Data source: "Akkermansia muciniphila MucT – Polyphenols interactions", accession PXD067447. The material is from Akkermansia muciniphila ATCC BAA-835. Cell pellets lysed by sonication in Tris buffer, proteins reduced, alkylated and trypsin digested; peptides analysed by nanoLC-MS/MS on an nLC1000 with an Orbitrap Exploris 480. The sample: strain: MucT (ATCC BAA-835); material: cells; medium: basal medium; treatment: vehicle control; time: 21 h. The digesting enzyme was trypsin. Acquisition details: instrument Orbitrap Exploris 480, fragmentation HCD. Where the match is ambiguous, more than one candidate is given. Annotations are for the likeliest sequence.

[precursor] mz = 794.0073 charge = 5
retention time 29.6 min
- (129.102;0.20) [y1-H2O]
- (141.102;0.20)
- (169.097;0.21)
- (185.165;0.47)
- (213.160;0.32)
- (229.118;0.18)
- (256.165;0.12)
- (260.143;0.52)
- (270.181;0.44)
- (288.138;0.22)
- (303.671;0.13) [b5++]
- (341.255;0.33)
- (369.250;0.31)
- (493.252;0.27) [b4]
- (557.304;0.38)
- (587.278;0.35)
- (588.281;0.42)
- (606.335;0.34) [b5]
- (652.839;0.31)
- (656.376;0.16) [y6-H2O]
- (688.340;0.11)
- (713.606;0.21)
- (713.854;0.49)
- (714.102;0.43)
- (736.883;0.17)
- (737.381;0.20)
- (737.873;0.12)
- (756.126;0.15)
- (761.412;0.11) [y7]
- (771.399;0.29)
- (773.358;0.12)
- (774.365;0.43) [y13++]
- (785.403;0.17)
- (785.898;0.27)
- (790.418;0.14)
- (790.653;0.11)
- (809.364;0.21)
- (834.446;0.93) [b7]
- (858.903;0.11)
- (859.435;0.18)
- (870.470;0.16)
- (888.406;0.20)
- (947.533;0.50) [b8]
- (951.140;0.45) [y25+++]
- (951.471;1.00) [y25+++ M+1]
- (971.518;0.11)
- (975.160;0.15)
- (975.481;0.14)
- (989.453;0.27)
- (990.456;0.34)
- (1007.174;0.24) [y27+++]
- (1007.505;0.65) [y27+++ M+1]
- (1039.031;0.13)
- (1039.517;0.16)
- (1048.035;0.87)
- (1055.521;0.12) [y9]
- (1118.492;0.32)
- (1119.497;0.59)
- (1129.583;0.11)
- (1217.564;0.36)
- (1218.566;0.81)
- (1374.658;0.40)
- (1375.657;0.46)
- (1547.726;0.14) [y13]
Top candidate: HLNQLLDLPAPGGTHRIEVTQQPYTMYMSQKEAAK
Probability correct: 60%
Also possible: another sequence or form - 40%
Probable second peptide in the scan: IVGVVETNWPDEAR (2+, m/z 792.90): 213.160 [b2], 270.181 [b3], 369.250 [b4], 587.278 [y5], 773.358 [y6]